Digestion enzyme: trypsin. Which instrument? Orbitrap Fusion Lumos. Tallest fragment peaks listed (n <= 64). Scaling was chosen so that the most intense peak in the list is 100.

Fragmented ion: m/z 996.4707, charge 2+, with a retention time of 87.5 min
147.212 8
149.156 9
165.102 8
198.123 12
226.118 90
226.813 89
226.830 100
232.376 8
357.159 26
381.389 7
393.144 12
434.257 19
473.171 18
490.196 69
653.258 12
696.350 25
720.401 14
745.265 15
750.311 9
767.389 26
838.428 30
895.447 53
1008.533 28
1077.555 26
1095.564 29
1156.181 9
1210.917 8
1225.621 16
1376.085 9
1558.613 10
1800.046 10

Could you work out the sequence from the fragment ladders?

Precursor m/z 996.4707 at 2+ works out to 1990.927 Da neutral mass.

The y-ion series, read from the C-terminus, with a start of 19.018 (water plus a proton):
y? 393.144: +374.126 = a stretch of undetermined residues
y? 490.196: +97.052 = P
y? 653.258: +163.062 = Y
y? 750.311: +97.053 = P
From the final y ion to the full peptide (MH+): 1241.62 = a stretch of undetermined residues

Starting from a proton (1.007), the b series reads from the N-terminus:
b1 434.257: +433.250 = E with the terminal +304.21
b3 696.350: +262.093 = a gap, perhaps D + F, or M + M
b4 767.389: +71.039 = A
b5 838.428: +71.039 = A
b6 895.447: +57.019 = G
b7 1008.533: +113.086 = L/I
b8 1095.564: +87.031 = S

The complement of y 750.311 lies 147.07 from b 1095.564: F

What the steps support is (tmtpro)-E[262.093 Da]AAGLSFPYP[374.126 Da]; they leave the rest open. I and L are not distinguished.

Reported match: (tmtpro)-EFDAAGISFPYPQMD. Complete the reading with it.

262.093 Da is FD, whose residues add up to 262.095.
374.126 Da is QMD, whose residues add up to 374.126.
The whole peptide comes to 1990.931 Da, against 1990.927 measured.

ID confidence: almost certain
Fragment ions: 198.123 is int(PQ-CO), 226.118 is int(PQ), 357.159 is int(PQM), 393.144 is y3, 434.257 is b1, 473.171 is y4-NH3, 490.196 is y4, 653.258 is y5, 696.350 is b3, 750.311 is y6, 767.389 is b4, 838.428 is b5, 895.447 is b6, 1008.533 is b7, 1077.555 is b8-H2O, 1095.564 is b8